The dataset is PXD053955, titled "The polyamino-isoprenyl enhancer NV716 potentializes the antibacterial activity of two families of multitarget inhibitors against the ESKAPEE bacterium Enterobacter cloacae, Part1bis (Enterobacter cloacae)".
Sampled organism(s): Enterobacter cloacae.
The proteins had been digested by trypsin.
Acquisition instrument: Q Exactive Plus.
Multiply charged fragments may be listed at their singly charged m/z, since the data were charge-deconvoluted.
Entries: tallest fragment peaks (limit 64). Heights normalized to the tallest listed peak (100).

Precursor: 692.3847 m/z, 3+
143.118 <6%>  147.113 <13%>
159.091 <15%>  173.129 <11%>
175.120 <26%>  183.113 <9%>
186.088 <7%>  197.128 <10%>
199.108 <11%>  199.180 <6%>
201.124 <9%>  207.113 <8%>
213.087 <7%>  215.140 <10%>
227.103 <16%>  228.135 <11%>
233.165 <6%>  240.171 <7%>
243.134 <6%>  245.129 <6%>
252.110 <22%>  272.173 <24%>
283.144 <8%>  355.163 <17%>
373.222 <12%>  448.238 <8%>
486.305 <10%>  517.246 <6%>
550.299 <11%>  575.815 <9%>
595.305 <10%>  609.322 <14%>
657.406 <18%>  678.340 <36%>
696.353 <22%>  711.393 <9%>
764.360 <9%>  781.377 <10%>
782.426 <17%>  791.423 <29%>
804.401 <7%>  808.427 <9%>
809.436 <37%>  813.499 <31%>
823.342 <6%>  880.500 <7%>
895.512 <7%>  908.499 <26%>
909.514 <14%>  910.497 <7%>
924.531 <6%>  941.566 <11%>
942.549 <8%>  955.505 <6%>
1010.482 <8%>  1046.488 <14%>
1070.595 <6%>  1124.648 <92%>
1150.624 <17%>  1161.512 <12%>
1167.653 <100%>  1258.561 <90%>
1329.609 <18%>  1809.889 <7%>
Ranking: {"HNPFLSLVPEQGVK(carb)LTPR": "90%"}
Modifications: carbamylation on K14; Calculated monoisotopic mass: 2074.1324 Da; Mass error: -0.0 ppm; Share of listed intensity explained: 54%; Source protein: Ribosomal protein uS12 methylthiotransferase RimO (rimO, A0AAW6S2L1); Protein positions: 122-139; Organism: Enterobacter cloacae; Residues whose order the peaks leave open: H1-N2, P3-L5, G12-V13
Fragment ions:
173.13,internal LS-CO
175.12,y1
183.11,internal LS-H2O
186.09,internal QG
197.13,internal VP
199.11,internal TP
201.12,internal LS
215.14,internal LT
227.10,internal PE
245.13,internal PF
252.11,b2
272.17,y2
355.16,internal PEQ
373.22,y3
486.31,y4
575.82,y10-NH3++
609.32,b5
657.41,y5
678.34,b6-H2O
696.35,b6
791.42,b7-H2O
809.44,b7
813.50,y7
908.50,b8
924.53,y8-NH3
941.57,y8
1070.60,y9
1150.62,y10-NH3
1167.65,y10